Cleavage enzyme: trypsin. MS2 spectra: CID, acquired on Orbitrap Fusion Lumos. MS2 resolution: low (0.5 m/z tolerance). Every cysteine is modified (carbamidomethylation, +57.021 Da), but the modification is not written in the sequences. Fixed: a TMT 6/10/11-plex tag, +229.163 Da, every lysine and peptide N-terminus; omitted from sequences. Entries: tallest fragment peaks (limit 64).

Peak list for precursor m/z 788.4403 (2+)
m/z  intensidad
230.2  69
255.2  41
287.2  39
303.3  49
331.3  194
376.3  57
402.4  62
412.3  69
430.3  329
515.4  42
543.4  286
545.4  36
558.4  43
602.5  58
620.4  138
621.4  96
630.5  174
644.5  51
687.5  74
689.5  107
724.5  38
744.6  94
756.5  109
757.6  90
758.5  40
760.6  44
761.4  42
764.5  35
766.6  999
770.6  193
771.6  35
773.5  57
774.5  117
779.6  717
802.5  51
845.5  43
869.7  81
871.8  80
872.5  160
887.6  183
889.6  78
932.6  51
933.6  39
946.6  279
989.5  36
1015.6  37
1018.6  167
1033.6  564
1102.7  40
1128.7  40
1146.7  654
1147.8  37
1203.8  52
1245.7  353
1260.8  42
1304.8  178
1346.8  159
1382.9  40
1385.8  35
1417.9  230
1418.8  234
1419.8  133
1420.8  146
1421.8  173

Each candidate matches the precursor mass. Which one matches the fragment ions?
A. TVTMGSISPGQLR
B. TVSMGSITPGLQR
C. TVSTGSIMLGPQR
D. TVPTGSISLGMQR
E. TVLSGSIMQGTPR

Candidate E. Series b and y, matched ions: 5 for A, 6 for B, 5 for C, 6 for D and 18 for E.

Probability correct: 0.99
Peak assignments:
558.4: y5
689.5: y6
802.5: y7
889.6: y8
946.6: y9
1033.6: y10
1245.7: y12
331.3: b1
543.4: b3
630.5: b4
687.5: b5
774.5: b6
887.6: b7
1018.6: b8
1203.8: b10
1304.8: b11
255.2: y2-NH3
872.5: y8-NH3
1015.6: y10-H2O
756.5: b6-H2O
869.7: b7-H2O
303.3: a1
402.4: a2
515.4: a3
602.5: a4
430.3: y4 or b2
1146.7: y11 or b9
779.6: precursor-H2O(2+)